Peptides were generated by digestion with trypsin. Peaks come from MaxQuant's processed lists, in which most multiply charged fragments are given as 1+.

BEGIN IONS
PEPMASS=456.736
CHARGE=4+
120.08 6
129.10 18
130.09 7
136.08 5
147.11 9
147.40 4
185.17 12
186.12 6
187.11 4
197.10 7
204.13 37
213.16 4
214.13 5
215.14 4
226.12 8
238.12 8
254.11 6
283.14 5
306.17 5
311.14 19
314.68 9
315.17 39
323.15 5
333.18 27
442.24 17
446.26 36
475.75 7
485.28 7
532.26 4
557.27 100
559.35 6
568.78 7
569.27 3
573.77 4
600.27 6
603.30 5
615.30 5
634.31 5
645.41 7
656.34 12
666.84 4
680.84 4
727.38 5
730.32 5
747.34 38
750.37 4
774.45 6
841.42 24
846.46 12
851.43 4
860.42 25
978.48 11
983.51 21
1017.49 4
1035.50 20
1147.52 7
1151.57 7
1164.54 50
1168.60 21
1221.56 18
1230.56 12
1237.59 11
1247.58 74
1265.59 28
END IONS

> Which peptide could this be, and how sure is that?
GRIDDVANHGETLIEGK, probability 0.99

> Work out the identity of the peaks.
147.11 [y1], 204.13 [y2], 333.18 [y3], 446.26 [y4], 559.35 [y5], 846.46 [y8], 983.51 [y9], 1168.60 [y11], 214.13 [b2], 442.24 [b4], 557.27 [b5], 656.34 [b6], 727.38 [b7], 841.42 [b8], 978.48 [b9], 1035.50 [b10], 1164.54 [b11], 1265.59 [b12], 129.10 [y1-H2O], 130.09 [y1-NH3], 186.12 [y2-H2O], 187.11 [y2-NH3], 315.17 [y3-H2O], 1151.57 [y11-NH3], 197.10 [b2-NH3], 1017.49 [b10-H2O], 1147.52 [b11-NH3], 573.77 [b11-H2O²⁺], 1247.58 [b12-H2O], 680.84 [b13-H2O²⁺], 1237.59 [a12], 215.14 [TL internal], 323.15 [ANH internal]

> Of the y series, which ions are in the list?
y1, y2, y3, y4, y5, y8, y9 and y11.

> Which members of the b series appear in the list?
b2, b4, b5, b6, b7, b8, b9, b10, b11 and b12.